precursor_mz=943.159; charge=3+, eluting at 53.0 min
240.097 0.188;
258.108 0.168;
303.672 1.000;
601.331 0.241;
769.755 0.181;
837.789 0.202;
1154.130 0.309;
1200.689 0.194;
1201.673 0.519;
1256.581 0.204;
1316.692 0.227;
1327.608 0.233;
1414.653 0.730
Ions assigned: 601.331 = b11++, 1256.581 = y11+, 1327.608 = y12+, 1414.653 = y13+
Top candidate: ALYAEKLVQQGVISADDADGFVKAYR [low]
Neutral mass: 2826.455 Da

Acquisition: Organism(s): Burkholderia sp. H5.7(2011). Sample conditions: strain: SRS-46; genome: SAMN08567954; material: cells; treatment: uranyl nitrate; dose: 1000 µM uranium; time: 1 day; medium: 4 M medium with 0.04% yeast extract. Digest: trypsin. Tandem mass spectra were obtained on Q Exactive.